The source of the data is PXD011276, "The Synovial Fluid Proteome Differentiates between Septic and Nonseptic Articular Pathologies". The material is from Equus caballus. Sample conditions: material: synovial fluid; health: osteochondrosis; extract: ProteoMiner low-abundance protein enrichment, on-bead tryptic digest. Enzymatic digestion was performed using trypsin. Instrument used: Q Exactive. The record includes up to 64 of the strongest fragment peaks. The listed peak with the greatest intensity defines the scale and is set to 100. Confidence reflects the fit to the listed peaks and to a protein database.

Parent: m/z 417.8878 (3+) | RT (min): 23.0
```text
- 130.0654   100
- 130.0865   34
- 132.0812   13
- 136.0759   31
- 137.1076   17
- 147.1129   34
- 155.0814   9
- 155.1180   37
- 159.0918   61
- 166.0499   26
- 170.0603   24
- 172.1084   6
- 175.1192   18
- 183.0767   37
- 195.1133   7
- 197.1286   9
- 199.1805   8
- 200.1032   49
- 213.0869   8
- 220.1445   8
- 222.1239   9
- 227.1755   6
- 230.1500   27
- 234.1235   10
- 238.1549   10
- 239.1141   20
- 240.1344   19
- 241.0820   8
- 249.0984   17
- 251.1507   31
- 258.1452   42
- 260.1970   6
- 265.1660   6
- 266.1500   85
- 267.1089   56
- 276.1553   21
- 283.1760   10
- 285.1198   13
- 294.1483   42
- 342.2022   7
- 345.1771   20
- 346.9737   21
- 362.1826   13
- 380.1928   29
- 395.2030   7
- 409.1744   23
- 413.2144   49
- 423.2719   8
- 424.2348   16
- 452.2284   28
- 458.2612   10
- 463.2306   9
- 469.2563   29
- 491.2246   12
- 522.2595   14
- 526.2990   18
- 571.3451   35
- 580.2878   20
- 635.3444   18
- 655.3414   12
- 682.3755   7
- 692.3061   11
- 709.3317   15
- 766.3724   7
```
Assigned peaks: y1 +K 147.1129; y2 +E 276.1553; y3 +H 413.2144; y4 +L 526.2990; y5 +E 655.3414; b1 +[Delta:H(2)C(2)]-Q 155.0814; b2 +K 283.1760; b3 +W 469.2563; y1-NH3 130.0865; y2-H2O 258.1452; y3-H2O 395.2030; y6-NH3 766.3724; b2-H2O 265.1660; b2-NH3 266.1500; b3-NH3 452.2284; b4-NH3 580.2878; b5-NH3 709.3317; internal ELH-H2O 362.1826; internal ELH 380.1928; W immonium 159.0918
Peptide candidates:
* [Delta:H(2)C(2)]-QKWQELHEK (moderate, 65%)
* another sequence or form (very low, 35%)
Measured neutral mass: 1250.642 Da